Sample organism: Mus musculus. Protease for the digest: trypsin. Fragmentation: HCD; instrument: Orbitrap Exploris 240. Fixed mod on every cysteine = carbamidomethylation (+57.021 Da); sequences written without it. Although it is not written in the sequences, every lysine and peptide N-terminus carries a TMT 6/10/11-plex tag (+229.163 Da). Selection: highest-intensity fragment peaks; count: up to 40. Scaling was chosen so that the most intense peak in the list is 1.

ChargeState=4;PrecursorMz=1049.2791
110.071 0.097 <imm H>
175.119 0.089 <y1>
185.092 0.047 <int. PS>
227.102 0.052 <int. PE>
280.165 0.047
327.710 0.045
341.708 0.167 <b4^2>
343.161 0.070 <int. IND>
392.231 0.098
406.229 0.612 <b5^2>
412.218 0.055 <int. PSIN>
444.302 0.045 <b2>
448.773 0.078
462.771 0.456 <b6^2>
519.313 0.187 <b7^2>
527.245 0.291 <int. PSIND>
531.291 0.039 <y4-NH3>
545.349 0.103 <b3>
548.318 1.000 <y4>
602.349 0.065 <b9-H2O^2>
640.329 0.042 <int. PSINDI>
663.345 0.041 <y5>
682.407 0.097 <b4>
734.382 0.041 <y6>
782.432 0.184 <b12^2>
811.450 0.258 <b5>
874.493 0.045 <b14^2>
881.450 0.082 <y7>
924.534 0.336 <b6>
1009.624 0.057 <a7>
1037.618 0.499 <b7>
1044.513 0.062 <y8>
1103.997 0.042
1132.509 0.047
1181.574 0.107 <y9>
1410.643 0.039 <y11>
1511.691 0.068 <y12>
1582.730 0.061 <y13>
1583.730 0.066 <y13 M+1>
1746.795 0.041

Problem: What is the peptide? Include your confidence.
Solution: TITHELLPSINDIAAIGPESFYATNDHYFADPYLR, 0.99

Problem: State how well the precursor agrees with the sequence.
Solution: Compared with the calculated m/z (1049.2810), the error amounts to -1.8 ppm.